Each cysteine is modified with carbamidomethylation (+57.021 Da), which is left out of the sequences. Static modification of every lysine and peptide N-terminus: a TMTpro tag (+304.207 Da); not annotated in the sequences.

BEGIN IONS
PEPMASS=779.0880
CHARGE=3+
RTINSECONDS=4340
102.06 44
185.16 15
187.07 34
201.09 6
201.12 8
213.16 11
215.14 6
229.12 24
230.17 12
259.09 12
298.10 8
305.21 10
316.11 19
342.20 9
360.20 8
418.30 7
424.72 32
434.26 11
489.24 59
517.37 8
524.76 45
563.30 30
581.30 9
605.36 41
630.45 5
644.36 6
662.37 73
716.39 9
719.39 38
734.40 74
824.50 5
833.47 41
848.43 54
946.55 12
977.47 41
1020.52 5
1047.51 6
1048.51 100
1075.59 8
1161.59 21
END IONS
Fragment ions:
mz,ion
605.36,y(3)+ +N(-nh3)GK
734.40,y(4)+ +E
833.47,y(5)+ +V
946.55,y(6)+ +L
1075.59,y(7)+ +E
434.26,b(1)+ +E
563.30,b(2)+ +E
662.37,b(3)+ +V
719.39,b(4)+ +G
848.43,b(5)+ +E
977.47,b(6)+ +E
1048.51,b(7)+ +A
1161.59,b(8)+ +I
716.39,y(4)-H2O+
644.36,b(3)-H2O+
1020.52,a(7)+
185.16,IV-CO internal
187.07,GE internal
201.09,EA internal
201.12,EV-CO internal
213.16,IV internal
229.12,EV internal
259.09,EE internal
298.10,GEE-H2O internal
316.11,GEE internal
342.20,IVE internal
102.06,imm(E)
305.21,whole tag
Putative peptide: EEVGEEAIVELVEN(-nh3)GK
ID confidence: 0.75
Precursor neutral mass: 2334.242 Da

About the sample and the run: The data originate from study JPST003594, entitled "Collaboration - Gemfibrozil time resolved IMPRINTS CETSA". The sample derives from Homo sapiens. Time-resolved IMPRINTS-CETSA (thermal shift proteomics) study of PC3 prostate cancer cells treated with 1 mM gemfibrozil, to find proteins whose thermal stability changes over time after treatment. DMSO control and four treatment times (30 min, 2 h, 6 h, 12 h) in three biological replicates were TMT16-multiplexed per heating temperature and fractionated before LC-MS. The sample: strain: PC3; fraction: 18. The protease used was trypsin. Fragmentation: HCD; instrument: Q Exactive.